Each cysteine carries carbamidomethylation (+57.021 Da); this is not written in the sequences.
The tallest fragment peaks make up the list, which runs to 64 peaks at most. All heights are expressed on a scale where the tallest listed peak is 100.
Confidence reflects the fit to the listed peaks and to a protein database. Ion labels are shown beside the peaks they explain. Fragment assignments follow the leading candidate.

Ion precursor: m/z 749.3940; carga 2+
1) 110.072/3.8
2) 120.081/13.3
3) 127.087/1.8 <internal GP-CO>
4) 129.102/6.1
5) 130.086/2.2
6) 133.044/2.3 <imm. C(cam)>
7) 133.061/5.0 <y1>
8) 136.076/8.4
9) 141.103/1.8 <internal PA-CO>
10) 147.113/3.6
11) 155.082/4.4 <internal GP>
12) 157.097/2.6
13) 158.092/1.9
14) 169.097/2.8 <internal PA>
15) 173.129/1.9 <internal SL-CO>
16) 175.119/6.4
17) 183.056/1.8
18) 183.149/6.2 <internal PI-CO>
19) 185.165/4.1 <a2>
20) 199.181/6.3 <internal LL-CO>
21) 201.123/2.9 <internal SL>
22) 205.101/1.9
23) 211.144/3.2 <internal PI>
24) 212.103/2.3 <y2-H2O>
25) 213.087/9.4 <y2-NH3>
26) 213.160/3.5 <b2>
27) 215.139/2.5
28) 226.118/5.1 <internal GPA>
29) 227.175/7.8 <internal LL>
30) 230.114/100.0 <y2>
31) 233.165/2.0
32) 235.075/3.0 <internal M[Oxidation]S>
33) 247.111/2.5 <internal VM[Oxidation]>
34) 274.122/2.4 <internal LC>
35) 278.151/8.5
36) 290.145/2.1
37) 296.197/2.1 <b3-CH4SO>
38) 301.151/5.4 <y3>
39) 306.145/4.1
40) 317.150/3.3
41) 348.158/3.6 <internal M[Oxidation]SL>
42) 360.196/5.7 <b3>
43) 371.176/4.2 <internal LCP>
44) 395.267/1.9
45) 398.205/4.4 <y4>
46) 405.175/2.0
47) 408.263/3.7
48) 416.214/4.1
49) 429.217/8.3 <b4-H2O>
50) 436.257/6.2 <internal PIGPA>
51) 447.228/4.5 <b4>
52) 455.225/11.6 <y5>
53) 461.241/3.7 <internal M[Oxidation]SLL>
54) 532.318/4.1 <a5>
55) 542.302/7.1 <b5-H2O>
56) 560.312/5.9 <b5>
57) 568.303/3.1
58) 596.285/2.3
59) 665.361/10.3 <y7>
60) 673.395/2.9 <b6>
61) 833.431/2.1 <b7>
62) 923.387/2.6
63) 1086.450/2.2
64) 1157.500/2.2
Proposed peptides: {"IVM[Oxidation]SLLCPIGPAPN": "near certain, 99%"}
Mods: oxidation on M3 | Elemental formula: C66H112N16O19S2 | Calculated monoisotopic mass: 1496.7731 Da | Mass error: +0.2 ppm | Matched intensity: 73% | Cleavages seen: 11 of 13 | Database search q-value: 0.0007 | Precursor neutral mass: 1496.773 Da | Order not shown by the fragments: I1-V2, P8-I9

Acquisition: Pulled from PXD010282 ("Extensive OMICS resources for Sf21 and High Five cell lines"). Species in the dataset: Spodoptera frugiperda and Trichoplusia ni. Sample conditions: strain: Sf21; material: cells; extract: tryptic peptides, high pH reversed-phase prefractionated; method: MaxQuant Andromeda peak list, HCD FTMS. Proteins were proteolysed with trypsin. Peaks come from MaxQuant's processed lists, in which most multiply charged fragments are given as 1+.